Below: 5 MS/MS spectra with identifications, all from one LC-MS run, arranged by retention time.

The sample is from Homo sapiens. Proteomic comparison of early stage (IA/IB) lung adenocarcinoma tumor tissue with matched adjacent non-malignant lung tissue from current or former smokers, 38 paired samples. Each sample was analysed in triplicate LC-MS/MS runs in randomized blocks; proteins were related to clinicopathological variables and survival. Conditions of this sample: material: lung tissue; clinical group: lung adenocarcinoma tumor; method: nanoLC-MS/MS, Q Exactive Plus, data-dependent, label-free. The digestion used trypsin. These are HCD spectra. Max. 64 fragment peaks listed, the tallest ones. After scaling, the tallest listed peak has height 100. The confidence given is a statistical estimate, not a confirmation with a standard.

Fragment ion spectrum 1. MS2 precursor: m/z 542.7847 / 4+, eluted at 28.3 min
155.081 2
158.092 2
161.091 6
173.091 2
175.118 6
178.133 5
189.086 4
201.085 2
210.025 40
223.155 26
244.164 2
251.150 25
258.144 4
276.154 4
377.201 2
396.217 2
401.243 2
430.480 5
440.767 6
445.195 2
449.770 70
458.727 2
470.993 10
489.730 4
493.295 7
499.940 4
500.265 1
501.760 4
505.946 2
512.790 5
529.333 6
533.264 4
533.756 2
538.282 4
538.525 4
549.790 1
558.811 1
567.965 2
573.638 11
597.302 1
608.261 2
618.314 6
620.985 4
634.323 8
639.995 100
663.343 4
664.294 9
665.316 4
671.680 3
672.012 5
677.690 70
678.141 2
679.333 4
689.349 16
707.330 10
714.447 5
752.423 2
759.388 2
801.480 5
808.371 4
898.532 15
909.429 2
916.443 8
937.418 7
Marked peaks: int PG at 155.081 | y1-NH3 at 158.092 | int TS-CO at 161.091 | int AT at 173.091 | y1 at 175.118 | int TS at 189.086 | a2 at 223.155 | b2 at 251.150 | b7++ at 396.217 | y10++ at 458.727 | precursor-H2O++++ at 538.282 | precursor-NH3++++ at 538.525 | y17+++ at 597.302 | y18+++ at 620.985 | y19+++ at 639.995 | y7 at 665.316 | y20+++ at 677.690 | y14++ at 689.349 | y10 at 916.443
Sequence: HLGAQQRPAHRPGPATSSSGR (fairly confident)

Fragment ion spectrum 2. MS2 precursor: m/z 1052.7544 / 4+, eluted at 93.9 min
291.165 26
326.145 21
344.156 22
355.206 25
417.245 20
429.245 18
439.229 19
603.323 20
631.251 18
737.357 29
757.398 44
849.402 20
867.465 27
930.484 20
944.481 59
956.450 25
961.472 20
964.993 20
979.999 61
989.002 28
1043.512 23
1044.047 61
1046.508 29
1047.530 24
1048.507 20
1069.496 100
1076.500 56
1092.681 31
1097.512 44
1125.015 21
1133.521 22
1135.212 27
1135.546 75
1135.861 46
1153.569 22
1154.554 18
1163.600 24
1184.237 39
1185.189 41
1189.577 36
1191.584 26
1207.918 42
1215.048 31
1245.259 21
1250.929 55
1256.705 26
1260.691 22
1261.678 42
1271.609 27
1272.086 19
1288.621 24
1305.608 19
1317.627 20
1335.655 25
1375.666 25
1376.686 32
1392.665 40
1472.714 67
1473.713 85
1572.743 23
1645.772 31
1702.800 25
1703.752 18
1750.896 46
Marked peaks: y3 at 291.165 | b4-H2O at 326.145 | b4 at 344.156 | b5-H2O at 439.229 | y13-H2O++ at 737.357 | y16++ at 956.450 | b10-NH3 at 1047.530 | y26+++ at 1048.507 | y18++ at 1069.496 | y27+++ at 1097.512 | y19-NH3++ at 1125.015 | y19++ at 1133.521 | y28+++ at 1135.212 | y28+++ M+1 at 1135.546 | y29+++ at 1184.237 | y30+++ at 1207.918 | y20++ at 1215.048 | y31+++ at 1250.929 | y21++ at 1271.609 | y32+++ at 1288.621 | y11 at 1305.608 | y33+++ at 1317.627 | y22++ at 1335.655 | y12 at 1392.665 | y13-H2O at 1473.713 | y27++ at 1645.772
Sequence: AANSLEAFIFETQDKLYQPEYQEVSTEEQREEISGK as its M+1 isotope (fairly confident)

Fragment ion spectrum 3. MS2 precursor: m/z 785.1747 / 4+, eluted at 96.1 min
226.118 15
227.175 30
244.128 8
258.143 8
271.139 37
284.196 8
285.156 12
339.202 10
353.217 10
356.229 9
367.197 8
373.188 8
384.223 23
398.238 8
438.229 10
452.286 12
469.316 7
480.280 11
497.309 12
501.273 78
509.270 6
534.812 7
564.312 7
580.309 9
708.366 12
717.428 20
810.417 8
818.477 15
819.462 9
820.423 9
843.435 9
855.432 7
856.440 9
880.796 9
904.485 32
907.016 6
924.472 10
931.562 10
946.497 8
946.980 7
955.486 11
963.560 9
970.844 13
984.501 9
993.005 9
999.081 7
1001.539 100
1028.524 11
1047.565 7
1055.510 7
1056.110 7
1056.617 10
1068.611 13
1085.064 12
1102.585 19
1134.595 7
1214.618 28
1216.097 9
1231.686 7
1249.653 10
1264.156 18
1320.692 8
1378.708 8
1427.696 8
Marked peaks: b2 at 227.175 | y2-NH3 at 258.143 | int GNV at 271.139 | b3 at 284.196 | int LGN at 285.156 | int LVC[+57.0215] at 373.188 | int LGNV at 384.223 | b4 at 398.238 | y3 at 438.229 | a5 at 469.316 | b5-NH3 at 480.280 | b5 at 497.309 | y9++ at 501.273 | y4 at 509.270 | int PPVQAA at 564.312 | y5 at 580.309 | y6 at 708.366 | y23+++ at 880.796 | y8 at 904.485 | y16++ at 924.472 | y26+++ at 970.844 | y9-NH3 at 984.501 | y17++ at 993.005 | y9 at 1001.539 | y18++ at 1028.524 | y19++ at 1085.064 | y10 at 1102.585 | y20++ at 1134.595 | y21++ at 1214.618 | y11 at 1249.653 | y22++ at 1264.156 | y23++ at 1320.692 | y12 at 1378.708
Sequence: LLGNVLVC[+57.0215]VLAHHFGKEFTPPVQAAYQK as its M+1 isotope (fairly confident)

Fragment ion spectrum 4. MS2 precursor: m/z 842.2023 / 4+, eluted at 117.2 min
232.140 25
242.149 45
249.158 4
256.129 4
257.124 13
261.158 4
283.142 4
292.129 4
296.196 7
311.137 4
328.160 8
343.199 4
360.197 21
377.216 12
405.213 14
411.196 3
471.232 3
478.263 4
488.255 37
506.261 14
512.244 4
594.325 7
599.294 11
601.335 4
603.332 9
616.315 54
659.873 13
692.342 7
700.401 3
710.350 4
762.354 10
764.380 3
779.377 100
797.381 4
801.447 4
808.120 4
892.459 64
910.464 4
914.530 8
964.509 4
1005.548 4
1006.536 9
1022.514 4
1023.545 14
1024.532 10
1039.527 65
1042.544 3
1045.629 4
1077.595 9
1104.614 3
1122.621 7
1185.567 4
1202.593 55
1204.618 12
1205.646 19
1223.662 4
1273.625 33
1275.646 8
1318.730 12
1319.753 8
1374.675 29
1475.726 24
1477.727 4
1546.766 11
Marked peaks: y2 at 232.140 | b3 at 242.149 | int QQ at 257.124 | int FL at 261.158 | int YF-CO at 283.142 | int YQ at 292.129 | int YF at 311.137 | int AGQA at 328.160 | y3 at 360.197 | a4 at 377.216 | b4 at 405.213 | y4-NH3 at 471.232 | a5 at 478.263 | y4 at 488.255 | b5 at 506.261 | y5-NH3 at 599.294 | y5 at 616.315 | b7-H2O at 692.342 | b7 at 710.350 | y6-NH3 at 762.354 | y6 at 779.377 | b8 at 797.381 | y7 at 892.459 | b9 at 910.464 | b10-H2O at 1005.548 | y8-NH3 at 1022.514 | b10 at 1023.545 | y8 at 1039.527 | b11-H2O at 1104.614 | b11 at 1122.621 | y9-NH3 at 1185.567 | y9 at 1202.593 | b12-H2O at 1205.646 | b12 at 1223.662 | y10 at 1273.625 | b13-H2O at 1318.730 | y11 at 1374.675 | y12 at 1475.726 | y13 at 1546.766
Sequence: GALYTGFSILVTLLLAGQATTAYFLYQQQGR as its M+1 isotope (fairly confident)

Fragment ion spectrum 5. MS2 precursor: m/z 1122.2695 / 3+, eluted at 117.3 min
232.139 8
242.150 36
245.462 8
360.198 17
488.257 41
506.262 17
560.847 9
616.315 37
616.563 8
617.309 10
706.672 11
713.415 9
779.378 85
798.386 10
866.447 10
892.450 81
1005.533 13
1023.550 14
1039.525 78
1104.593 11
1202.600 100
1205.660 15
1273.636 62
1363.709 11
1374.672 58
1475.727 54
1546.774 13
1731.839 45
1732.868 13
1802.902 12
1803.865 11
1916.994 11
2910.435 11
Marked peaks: y2 at 232.139 | b3 at 242.150 | y3 at 360.198 | y4 at 488.257 | b5 at 506.262 | y5 at 616.315 | y6 at 779.378 | y7 at 892.450 | b10-H2O at 1005.533 | b10 at 1023.550 | y8 at 1039.525 | b11-H2O at 1104.593 | y9 at 1202.600 | b12-H2O at 1205.660 | y10 at 1273.636 | y11 at 1374.672 | y12 at 1475.727 | y13 at 1546.774 | y15 at 1731.839 | y16 at 1802.902
Sequence: GALYTGFSILVTLLLAGQATTAYFLYQQQGR (confident)